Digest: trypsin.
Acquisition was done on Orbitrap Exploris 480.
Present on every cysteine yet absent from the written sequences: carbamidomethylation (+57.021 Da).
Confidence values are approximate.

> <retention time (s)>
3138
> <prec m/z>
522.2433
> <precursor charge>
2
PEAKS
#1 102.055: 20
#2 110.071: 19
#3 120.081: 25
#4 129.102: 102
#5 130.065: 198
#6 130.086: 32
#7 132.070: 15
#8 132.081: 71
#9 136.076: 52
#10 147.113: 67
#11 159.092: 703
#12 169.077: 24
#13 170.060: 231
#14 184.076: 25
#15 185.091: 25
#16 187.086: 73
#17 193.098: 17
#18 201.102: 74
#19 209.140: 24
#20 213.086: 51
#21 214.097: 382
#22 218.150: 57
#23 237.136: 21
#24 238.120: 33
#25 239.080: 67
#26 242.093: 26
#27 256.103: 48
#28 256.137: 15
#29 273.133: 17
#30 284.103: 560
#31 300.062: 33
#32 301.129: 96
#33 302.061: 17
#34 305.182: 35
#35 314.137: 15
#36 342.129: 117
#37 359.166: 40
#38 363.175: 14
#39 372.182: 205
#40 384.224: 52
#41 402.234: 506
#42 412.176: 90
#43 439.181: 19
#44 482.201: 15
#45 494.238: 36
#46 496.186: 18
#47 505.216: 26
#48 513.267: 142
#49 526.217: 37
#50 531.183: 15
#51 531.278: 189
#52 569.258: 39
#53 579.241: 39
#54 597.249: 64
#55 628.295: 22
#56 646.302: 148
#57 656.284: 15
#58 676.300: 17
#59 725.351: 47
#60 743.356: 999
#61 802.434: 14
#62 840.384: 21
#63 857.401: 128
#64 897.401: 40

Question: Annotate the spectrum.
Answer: Imm-E at 102.055; y1-H2O at 129.102; y1-NH3 at 130.086; y1 at 147.113; Imm-W at 159.092; PS internal at 185.091; PD internal at 213.086; y2 at 218.150; a2 at 273.133; b2-NH3 at 284.103; b2 at 301.129; y3 at 305.182; EPS internal at 314.137; PDE internal at 342.129; y7-H2O^2 at 363.175; y7^2 at 372.182; y4-H2O at 384.224; y4 at 402.234; PDEP internal at 439.181; b4-NH3 at 496.186; y5-H2O at 513.267; PDEPS internal at 526.217; y5 at 531.278; PDEPSA internal at 597.249; y6-H2O at 628.295; y6 at 646.302; y7-H2O at 725.351; y7 at 743.356; y8 at 857.401

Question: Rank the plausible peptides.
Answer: WNPDEPSAK (confident, 99%)

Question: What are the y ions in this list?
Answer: y1, y2, y3, y4, y5, y6, y7 and y8.

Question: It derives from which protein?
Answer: Succinate dehydrogenase [ubiquinone] iron-sulfur subunit, mitochondrial (SDH2, P21801), residues 41 to 49.

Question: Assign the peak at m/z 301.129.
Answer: Assignment for m/z 301.129: b2, i.e. the first 2 residues (WN), charge 1+.